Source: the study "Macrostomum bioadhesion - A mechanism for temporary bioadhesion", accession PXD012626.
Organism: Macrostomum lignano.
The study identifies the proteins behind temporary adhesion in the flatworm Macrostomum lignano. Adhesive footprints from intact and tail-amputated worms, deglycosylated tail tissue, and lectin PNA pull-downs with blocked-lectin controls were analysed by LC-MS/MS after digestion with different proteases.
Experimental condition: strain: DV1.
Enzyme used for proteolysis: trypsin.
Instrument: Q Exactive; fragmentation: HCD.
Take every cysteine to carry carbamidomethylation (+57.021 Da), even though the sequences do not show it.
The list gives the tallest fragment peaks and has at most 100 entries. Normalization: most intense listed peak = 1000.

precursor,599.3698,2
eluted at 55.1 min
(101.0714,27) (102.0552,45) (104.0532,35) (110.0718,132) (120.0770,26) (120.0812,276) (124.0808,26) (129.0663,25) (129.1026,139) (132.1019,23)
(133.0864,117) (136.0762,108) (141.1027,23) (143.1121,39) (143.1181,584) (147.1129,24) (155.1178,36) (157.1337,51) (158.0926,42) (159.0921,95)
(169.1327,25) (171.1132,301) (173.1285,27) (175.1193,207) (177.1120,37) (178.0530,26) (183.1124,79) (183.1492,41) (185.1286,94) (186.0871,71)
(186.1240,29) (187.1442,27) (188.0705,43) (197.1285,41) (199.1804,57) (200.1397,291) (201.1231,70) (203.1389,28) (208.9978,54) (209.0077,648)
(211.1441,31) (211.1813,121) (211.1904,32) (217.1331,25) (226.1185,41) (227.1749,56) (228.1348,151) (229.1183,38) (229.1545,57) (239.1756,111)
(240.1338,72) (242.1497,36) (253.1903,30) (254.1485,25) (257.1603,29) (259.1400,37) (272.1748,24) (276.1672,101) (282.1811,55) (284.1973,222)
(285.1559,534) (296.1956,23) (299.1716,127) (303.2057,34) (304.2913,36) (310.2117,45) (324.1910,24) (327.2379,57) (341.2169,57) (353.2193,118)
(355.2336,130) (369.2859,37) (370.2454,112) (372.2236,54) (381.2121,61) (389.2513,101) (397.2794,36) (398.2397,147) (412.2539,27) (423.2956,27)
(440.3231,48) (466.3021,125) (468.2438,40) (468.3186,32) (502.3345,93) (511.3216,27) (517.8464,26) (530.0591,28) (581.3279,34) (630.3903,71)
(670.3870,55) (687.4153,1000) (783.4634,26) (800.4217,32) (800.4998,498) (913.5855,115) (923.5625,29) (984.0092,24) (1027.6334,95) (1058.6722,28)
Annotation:
101.0714: imm Q
143.1181: a2
158.0926: y1-NH3
171.1132: b2
175.1193: y1
186.0871: internal-GQ
199.1804: internal-LL-CO
200.1397: internal-LN-CO
227.1749: internal-LL
228.1348: internal-LN
242.1497: internal-QI
257.1603: a3
259.1400: y2-NH3
276.1672: y2
284.1973: internal-LLG
285.1559: b3
299.1716: internal-LGQ
341.2169: internal-LNL
355.2336: internal-QIL
370.2454: a4
372.2236: y3-NH3
381.2121: b4-NH3
389.2513: y3
398.2397: b4
412.2539: internal-LLGQ
502.3345: y4
511.3216: b5
630.3903: y5
670.3870: y6-NH3
687.4153: y6
800.4998: y7
913.5855: y8
1027.6334: y9
Candidates:
1. GLNLLGQILTR (prob. 99%)
Mods: none; Chemical formula: C53H96N16O15; Calculated mass: 1196.7241 Da; Backbone bonds with an ion: 9 of 10; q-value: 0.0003; Order not fixed by the main ion series: G1-L2